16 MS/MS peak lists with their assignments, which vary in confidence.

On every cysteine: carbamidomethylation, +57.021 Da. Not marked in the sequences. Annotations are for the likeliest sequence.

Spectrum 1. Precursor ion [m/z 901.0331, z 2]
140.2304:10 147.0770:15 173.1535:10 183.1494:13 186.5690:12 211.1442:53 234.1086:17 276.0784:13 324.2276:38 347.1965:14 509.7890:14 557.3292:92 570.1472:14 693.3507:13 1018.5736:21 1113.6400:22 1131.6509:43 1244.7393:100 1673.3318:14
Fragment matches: 147.0770 [y(1)] | 183.1494 [IP-CO internal] | 211.1442 [IP internal] | 234.1086 [y(2)] | 324.2276 [IIP internal] | 347.1965 [y(3)] | 509.7890 [b(11) 2+] | 557.3292 [y(5)] | 1018.5736 [b(11)] | 1113.6400 [b(12)-H2O] | 1131.6509 [b(12)] | 1244.7393 [b(13)]
Rank 1: VPVIGGHSGITIIPLLSQ
Assignment confidence: high
Other possibilities: none close
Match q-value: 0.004
Observed mass: 1800.052 Da

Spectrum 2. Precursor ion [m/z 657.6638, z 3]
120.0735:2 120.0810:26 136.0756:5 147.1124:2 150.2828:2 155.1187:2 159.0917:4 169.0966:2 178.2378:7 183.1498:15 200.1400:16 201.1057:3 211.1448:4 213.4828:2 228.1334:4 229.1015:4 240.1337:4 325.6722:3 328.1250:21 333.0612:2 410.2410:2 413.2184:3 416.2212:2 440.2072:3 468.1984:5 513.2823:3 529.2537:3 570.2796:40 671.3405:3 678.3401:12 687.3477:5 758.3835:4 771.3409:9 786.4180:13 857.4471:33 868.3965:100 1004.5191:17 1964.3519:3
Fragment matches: 120.0810 [imm. F] | 136.0756 [imm. Y] | 159.0917 [imm. W] | 169.0966 [PA internal] | 183.1498 [PI-CO internal] | 211.1448 [PI internal] | 240.1337 [PAA internal] | 328.1250 [y(3)] | 410.2410 [PAAVA internal] | 468.1984 [SGWH internal] | 678.3401 [y(13) 2+] | 687.3477 [b(7)] | 771.3409 [y(7)] | 786.4180 [b(8)] | 857.4471 [b(9)] | 868.3965 [y(8)] | 1004.5191 [b(10)]
Rank 1: IGYNPAAVAFVPISGWHGD
Assignment confidence: high
Other possibilities: none close
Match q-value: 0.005
Observed mass: 1969.970 Da

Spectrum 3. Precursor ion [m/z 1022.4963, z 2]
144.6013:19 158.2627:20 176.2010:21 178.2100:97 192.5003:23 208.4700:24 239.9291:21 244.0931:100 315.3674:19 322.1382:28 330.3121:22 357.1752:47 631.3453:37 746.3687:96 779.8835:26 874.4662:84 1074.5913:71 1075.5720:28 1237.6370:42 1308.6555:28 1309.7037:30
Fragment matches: 244.0931 [b(2)] | 322.1382 [SYA internal] | 357.1752 [b(3)] | 631.3453 [y(5)] | 746.3687 [y(6)] | 779.8835 [y(13) 2+] | 874.4662 [y(7)] | 1074.5913 [y(9)] | 1237.6370 [y(10)] | 1308.6555 [y(11)]
Rank 1: NELESYAYSIKN(+0.98)QLQDK
Assignment confidence: high
Other possibilities: NELESYAYSIKNQLQ(+0.98)DK [very low]; NELESYAYSIKNQ(+0.98)LQDK [very low]
The peaks do not settle the modification site.
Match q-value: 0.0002
Observed mass: 2042.978 Da

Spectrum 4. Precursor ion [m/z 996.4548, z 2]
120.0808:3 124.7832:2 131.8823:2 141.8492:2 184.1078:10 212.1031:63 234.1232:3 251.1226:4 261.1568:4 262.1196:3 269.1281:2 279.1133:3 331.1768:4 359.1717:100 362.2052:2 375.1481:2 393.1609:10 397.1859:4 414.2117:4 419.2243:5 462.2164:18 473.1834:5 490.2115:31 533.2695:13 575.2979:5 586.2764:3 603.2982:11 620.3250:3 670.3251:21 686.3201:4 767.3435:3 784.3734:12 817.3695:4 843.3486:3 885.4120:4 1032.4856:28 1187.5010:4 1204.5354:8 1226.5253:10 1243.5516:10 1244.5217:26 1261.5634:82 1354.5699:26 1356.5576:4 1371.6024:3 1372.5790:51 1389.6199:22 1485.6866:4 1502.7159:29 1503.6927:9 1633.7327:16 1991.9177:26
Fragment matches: 120.0808 [imm. F] | 184.1078 [a(2)] | 212.1031 [b(2)] | 234.1232 [NF-CO internal] | 261.1568 [y(3)] | 262.1196 [NF internal] | 331.1768 [a(3)] | 359.1717 [b(3)] | 362.2052 [y(4)] | 393.1609 [NFM internal] | 419.2243 [y(5)] | 462.2164 [a(4)] | 473.1834 [b(4)-NH3] | 490.2115 [b(4)] | 533.2695 [y(6)] | 575.2979 [a(5)] | 586.2764 [b(5)-NH3] | 603.2982 [b(5)] | 670.3251 [y(7)] | 767.3435 [y(8)-NH3] | 784.3734 [y(8)] | 817.3695 [y(16) 2+] | 885.4120 [y(9)] | 1032.4856 [y(10)] | 1187.5010 [y(12)-NH3] | 1204.5354 [y(12)] | 1243.5516 [y(13)-H2O] | 1244.5217 [y(13)-NH3] | 1261.5634 [y(13)] | 1371.6024 [y(14)-H2O] | 1372.5790 [y(14)-NH3] | 1389.6199 [y(14)] | 1485.6866 [y(15)-NH3] | 1502.7159 [y(15)] | 1633.7327 [y(16)]
Rank 1: PNFMLQGGDFTNHNGTGGK
Assignment confidence: high
Other possibilities: none close
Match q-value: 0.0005
Observed mass: 1990.895 Da

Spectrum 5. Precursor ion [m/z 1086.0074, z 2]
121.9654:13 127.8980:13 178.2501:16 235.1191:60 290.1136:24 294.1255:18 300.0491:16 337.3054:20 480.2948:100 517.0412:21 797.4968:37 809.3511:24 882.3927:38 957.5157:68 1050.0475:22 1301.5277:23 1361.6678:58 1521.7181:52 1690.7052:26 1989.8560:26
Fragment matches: 480.2948 [y(4)] | 809.3511 [b(6)] | 1361.6678 [y(12)] | 1521.7181 [y(13)] | 1690.7052 [b(14)]
Rank 1: KYEDICPSTHNMDVPHVK at M+1
Assignment confidence: low
Other possibilities: none close
Observed mass: 2170.000 Da (M+1 peak)

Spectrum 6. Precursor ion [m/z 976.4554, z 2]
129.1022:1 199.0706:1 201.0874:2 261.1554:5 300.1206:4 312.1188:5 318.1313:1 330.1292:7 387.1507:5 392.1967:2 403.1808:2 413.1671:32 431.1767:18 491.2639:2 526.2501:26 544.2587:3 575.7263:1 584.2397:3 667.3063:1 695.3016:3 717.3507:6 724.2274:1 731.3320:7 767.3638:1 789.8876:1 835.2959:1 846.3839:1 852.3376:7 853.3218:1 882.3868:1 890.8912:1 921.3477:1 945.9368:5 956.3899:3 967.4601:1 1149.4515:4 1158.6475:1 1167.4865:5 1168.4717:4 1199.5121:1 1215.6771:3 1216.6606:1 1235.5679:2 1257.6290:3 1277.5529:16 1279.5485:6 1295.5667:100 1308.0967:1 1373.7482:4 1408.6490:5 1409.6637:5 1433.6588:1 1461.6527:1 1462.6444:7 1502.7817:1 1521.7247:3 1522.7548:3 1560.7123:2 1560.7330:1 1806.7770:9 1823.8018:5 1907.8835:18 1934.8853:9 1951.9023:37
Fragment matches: none
Rank 1: unknown
Observed mass: 1950.896 Da

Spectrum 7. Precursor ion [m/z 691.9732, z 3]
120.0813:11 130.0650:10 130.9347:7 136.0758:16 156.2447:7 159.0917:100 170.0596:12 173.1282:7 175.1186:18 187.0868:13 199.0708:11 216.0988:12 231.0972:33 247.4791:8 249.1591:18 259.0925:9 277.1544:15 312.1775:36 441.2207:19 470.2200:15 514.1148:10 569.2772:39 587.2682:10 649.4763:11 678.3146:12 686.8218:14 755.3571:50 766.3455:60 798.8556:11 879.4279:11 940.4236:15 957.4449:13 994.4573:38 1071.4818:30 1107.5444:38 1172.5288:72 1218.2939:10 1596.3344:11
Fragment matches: 159.0917 [imm. W] | 175.1186 [y(1)] | 216.0988 [QS internal] | 231.0972 [a(2)] | 259.0925 [b(2)] | 312.1775 [y(2)] | 441.2207 [y(3)] | 569.2772 [y(4)] | 678.3146 [y(10)-NH3 2+] | 686.8218 [y(10) 2+] | 755.3571 [y(5)] | 1071.4818 [y(7)] | 1172.5288 [y(8)]
Rank 1: EEWEQSITNW(+15.99)WQEHR
Assignment confidence: moderate
Other possibilities: none close
Observed mass: 2072.898 Da

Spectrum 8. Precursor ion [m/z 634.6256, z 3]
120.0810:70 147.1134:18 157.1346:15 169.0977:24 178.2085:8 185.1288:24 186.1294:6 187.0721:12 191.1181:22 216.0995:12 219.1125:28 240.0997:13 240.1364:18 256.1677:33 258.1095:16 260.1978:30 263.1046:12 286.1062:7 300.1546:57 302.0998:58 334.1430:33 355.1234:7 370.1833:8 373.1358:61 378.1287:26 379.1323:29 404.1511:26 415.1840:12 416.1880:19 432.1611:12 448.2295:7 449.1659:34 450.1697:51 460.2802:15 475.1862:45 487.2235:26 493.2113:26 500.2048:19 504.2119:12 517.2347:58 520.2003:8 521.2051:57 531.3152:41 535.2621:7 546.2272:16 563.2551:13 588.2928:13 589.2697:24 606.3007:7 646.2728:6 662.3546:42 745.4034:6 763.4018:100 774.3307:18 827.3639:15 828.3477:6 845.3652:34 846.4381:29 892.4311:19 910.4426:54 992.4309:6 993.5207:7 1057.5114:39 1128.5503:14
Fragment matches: 120.0810 [imm. F] | 147.1134 [y(1)] | 260.1978 [y(2)] | 286.1062 [b(3)-H2O] | 460.2802 [y(4)] | 500.2048 [b(5)-NH3] | 517.2347 [b(5)] | 531.3152 [y(5)] | 646.2728 [b(6)] | 662.3546 [y(6)] | 745.4034 [y(7)-H2O] | 763.4018 [y(7)] | 774.3307 [b(7)] | 827.3639 [b(8)-H2O] | 828.3477 [b(8)-NH3] | 845.3652 [b(8)] | 846.4381 [y(8)-CH4SO] | 892.4311 [y(8)-H2O] | 910.4426 [y(8)] | 992.4309 [b(9)] | 1057.5114 [y(9)] | 1128.5503 [y(10)]
Rank 1: N(+0.98)STNVEQAFM(+15.99)TMAAEIK
Assignment confidence: high
Other possibilities: NSTN(+0.98)VEQAFM(+15.99)TMAAEIK [very low]
The peaks do not settle the modification site.
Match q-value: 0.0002
Observed mass: 1900.855 Da

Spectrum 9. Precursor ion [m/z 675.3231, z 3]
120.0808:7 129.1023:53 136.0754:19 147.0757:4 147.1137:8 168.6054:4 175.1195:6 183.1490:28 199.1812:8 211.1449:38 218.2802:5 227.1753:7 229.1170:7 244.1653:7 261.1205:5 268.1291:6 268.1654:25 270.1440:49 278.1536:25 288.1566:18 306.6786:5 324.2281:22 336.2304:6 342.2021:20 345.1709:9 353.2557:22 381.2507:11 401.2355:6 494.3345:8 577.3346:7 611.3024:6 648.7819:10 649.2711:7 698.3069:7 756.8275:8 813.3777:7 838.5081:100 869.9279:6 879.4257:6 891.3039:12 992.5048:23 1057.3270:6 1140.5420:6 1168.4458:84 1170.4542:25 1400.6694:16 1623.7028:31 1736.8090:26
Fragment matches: 129.1023 [y(1)-H2O] | 147.0757 [a(2)] | 147.1137 [y(1)] | 199.1812 [II-CO internal] | 227.1753 [II internal] | 229.1170 [LD internal] | 270.1440 [b(3)-H2O] | 278.1536 [y(2)] | 288.1566 [b(3)] | 342.2021 [ILD internal] | 401.2355 [b(4)] | 648.7819 [y(10) 2+] | 698.3069 [y(11) 2+] | 838.5081 [b(8)-H2O] | 1168.4458 [y(9)] | 1623.7028 [y(13)] | 1736.8090 [y(14)]
Rank 1: SSIILDVKPW(+31.99)DDETDMK
Assignment confidence: very low
Other possibilities: SSILLDVKPW(+31.99)DDETDMK [very low]
Mass alone cannot separate the I and L versions.
Observed mass: 2022.947 Da

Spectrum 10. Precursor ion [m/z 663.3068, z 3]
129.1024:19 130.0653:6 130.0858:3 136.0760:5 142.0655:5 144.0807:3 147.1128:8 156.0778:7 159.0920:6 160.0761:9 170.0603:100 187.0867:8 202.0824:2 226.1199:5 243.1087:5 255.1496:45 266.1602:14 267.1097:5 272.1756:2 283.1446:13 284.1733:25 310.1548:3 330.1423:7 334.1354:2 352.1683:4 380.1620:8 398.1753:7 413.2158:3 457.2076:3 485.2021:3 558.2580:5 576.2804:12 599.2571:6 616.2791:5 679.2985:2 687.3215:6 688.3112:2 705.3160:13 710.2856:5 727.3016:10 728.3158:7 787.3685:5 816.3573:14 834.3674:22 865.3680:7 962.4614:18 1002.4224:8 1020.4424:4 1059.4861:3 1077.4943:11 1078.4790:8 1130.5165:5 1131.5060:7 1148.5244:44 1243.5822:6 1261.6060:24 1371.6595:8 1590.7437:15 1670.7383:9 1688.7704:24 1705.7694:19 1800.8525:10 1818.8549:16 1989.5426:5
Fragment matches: none
Rank 1: not identified
Observed mass: 1986.899 Da

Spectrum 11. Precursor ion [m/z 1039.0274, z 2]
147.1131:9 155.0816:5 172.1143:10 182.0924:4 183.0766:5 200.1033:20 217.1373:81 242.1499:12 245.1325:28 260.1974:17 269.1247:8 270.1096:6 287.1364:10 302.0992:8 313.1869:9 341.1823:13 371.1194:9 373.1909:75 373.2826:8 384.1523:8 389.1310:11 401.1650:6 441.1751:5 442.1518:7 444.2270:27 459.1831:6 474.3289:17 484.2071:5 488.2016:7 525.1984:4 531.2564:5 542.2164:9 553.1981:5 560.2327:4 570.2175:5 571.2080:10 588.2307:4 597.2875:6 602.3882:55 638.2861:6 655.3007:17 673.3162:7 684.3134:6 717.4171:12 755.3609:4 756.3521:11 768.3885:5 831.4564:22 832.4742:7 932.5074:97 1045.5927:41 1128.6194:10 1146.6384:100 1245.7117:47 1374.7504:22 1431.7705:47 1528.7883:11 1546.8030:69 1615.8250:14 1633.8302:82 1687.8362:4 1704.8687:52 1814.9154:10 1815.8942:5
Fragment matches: 147.1131 [y(1)] | 200.1033 [QA internal] | 217.1373 [a(2)] | 242.1499 [IQ internal] | 245.1325 [b(2)] | 260.1974 [y(2)] | 269.1247 [QAS-H2O internal] | 287.1364 [QAS internal] | 302.0992 [N(+0.98)GE internal] | 313.1869 [IQA internal] | 373.1909 [b(3)] | 373.2826 [y(3)] | 389.1310 [SN(+0.98)GE internal] | 401.1650 [N(+0.98)GEV internal] | 444.2270 [b(4)] | 474.3289 [y(4)] | 531.2564 [b(5)] | 602.3882 [y(6)] | 717.4171 [y(7)] | 831.4564 [y(8)] | 932.5074 [y(9)] | 1045.5927 [y(10)] | 1128.6194 [y(11)-H2O] | 1146.6384 [y(11)] | 1245.7117 [y(12)] | 1374.7504 [y(13)] | 1431.7705 [y(14)] | 1528.7883 [y(15)-H2O] | 1546.8030 [y(15)] | 1615.8250 [y(16)-H2O] | 1633.8302 [y(16)] | 1687.8362 [y(17)-NH3] | 1704.8687 [y(17)] | 1814.9154 [y(18)-H2O] | 1815.8942 [y(18)-NH3]
Rank 1: MIQASN(+0.98)GEVTITNDGATILK
Assignment confidence: very high
Other possibilities: none close
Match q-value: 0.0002
Observed mass: 2076.040 Da

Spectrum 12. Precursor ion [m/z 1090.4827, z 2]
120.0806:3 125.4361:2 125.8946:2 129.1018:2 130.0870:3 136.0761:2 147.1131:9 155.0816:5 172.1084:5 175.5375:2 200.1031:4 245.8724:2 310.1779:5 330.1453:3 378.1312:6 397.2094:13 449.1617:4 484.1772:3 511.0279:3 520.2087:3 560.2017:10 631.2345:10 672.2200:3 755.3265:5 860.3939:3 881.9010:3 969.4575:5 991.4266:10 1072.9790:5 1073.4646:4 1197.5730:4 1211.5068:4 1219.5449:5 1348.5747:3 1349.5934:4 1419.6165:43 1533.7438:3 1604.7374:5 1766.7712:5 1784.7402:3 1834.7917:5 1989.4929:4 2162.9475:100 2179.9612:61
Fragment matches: 120.0806 [imm. F] | 129.1018 [y(1)-H2O] | 130.0870 [y(1)-NH3] | 136.0761 [imm. Y] | 147.1131 [y(1)] | 172.1084 [a(2)] | 200.1031 [b(2)] | 310.1779 [y(2)] | 330.1453 [b(3)-NH3] | 378.1312 [FDD internal] | 397.2094 [y(3)] | 560.2017 [b(5)-NH3] | 631.2345 [b(6)-NH3] | 755.3265 [y(6)] | 969.4575 [y(8)] | 1211.5068 [b(11)] | 1219.5449 [y(10)] | 1348.5747 [y(11)] | 1419.6165 [y(12)] | 1766.7712 [b(16)-NH3] | 2179.9612 [p]
Rank 1: QAFDDAIAELDTLNEDSYK and a sodium ion in place of a proton (+21.982 Da), position not fixed by the fragments
Assignment confidence: high
Other possibilities: none close
Observed mass: 2178.951 Da

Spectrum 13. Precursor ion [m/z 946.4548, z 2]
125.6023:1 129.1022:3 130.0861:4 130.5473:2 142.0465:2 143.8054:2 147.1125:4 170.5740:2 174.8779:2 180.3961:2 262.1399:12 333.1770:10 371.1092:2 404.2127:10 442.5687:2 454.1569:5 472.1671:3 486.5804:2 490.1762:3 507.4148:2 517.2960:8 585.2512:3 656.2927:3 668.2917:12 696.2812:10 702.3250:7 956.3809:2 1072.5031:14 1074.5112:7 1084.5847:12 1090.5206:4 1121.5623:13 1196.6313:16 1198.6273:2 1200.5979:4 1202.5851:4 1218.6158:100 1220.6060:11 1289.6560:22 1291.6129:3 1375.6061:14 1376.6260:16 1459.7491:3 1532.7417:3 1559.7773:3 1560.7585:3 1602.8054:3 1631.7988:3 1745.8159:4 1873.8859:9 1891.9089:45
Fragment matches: 129.1022 [y(1)-H2O] | 130.0861 [y(1)-NH3] | 147.1125 [y(1)] | 262.1399 [y(2)] | 333.1770 [y(3)] | 404.2127 [y(4)] | 472.1671 [b(5)-H2O] | 490.1762 [b(5)] | 517.2960 [y(5)] | 585.2512 [b(6)-H2O] | 656.2927 [b(7)-H2O] | 702.3250 [PPALWD(+21.98) internal] | 1121.5623 [y(10)] | 1200.5979 [y(11)-H2O] | 1218.6158 [y(11)] | 1220.6060 [b(12)-H2O] | 1289.6560 [y(12)] | 1375.6061 [b(13)] | 1459.7491 [y(14)] | 1745.8159 [b(17)] | 1891.9089 [p]
Rank 1: ESDTGLAPPALWDLAADK and a sodium ion in place of a proton (+21.982 Da), position not fixed by the fragments
Assignment confidence: high
Other possibilities: none close
Observed mass: 1890.895 Da

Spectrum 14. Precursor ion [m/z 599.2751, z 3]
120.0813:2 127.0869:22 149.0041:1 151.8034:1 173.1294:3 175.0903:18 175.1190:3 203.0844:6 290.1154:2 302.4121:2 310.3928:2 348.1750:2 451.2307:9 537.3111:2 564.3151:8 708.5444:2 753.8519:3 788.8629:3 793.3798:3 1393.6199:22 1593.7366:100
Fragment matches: 120.0813 [imm. F] | 175.0903 [a(2)] | 175.1190 [y(1)] | 203.0844 [b(2)] | 290.1154 [b(3)] | 451.2307 [y(3)] | 564.3151 [y(4)] | 753.8519 [y(12) 2+] | 788.8629 [y(13)-NH3 2+] | 1393.6199 [y(11)] | 1593.7366 [y(13)]
Rank 1: AMSIMNSFVNDIFER, carrying a sodium ion in place of a proton (+21.982 Da) at an undetermined site
Assignment confidence: low
Other possibilities: none close
Observed mass: 1794.803 Da

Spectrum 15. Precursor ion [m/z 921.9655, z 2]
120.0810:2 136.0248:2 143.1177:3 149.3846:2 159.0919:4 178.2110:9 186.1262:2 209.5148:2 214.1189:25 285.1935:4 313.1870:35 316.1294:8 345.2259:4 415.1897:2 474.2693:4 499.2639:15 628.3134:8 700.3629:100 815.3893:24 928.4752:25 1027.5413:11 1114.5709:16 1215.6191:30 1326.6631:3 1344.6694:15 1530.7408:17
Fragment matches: 159.0919 [imm. W] | 186.1262 [a(2)] | 214.1189 [b(2)] | 285.1935 [a(3)] | 313.1870 [b(3)] | 316.1294 [WE internal] | 345.2259 [y(3)] | 474.2693 [y(4)] | 499.2639 [b(4)] | 628.3134 [b(5)] | 700.3629 [y(6)] | 815.3893 [y(7)] | 928.4752 [y(8)] | 1027.5413 [y(9)] | 1114.5709 [y(10)] | 1215.6191 [y(11)] | 1326.6631 [y(12)-H2O] | 1344.6694 [y(12)] | 1530.7408 [y(13)]
Rank 1: (+43.01)-GLVWETSVLDPEEGIR
Assignment confidence: high
Other possibilities: none close
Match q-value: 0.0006
Observed mass: 1841.916 Da

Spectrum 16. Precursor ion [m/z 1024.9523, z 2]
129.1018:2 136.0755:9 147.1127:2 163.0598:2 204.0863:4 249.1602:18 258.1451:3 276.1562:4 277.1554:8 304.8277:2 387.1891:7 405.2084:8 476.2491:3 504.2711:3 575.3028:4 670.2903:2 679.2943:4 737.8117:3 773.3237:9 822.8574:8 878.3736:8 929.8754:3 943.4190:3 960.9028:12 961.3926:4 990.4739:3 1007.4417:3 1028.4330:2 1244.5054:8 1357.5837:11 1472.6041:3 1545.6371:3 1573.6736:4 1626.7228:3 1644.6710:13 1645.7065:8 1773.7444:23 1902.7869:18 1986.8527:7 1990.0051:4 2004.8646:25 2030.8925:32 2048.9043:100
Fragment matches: 129.1018 [y(1)-H2O] | 136.0755 [imm. Y] | 147.1127 [y(1)] | 249.1602 [a(2)] | 258.1451 [y(2)-H2O] | 276.1562 [y(2)] | 277.1554 [b(2)] | 387.1891 [y(3)-H2O] | 405.2084 [b(3)] | 476.2491 [b(4)] | 504.2711 [y(4)] | 575.3028 [y(5)] | 670.2903 [y(12)-H2O 2+] | 679.2943 [y(12) 2+] | 822.8574 [y(15) 2+] | 878.3736 [y(16)-NH3 2+] | 943.4190 [y(17) 2+] | 990.4739 [y(9)] | 1244.5054 [y(11)] | 1357.5837 [y(12)] | 1472.6041 [y(13)] | 1545.6371 [b(14)] | 1573.6736 [y(14)] | 1644.6710 [y(15)] | 1773.7444 [b(16)] | 1902.7869 [b(17)] | 2048.9043 [p]
Rank 1: YIQATDLSEASQEAVEEK with a calcium ion in place of two protons (+37.947 Da) (unlocalised)
Assignment confidence: high
Other possibilities: none close
Observed mass: 2047.890 Da

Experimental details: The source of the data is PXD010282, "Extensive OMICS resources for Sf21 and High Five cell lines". Species in the dataset: Spodoptera frugiperda and Trichoplusia ni. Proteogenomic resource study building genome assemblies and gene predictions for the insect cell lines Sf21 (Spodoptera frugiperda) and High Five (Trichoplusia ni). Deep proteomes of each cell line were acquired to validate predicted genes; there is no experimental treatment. For digestion, trypsin was used. Multiply charged fragments may be listed at their singly charged m/z, since the data were charge-deconvoluted.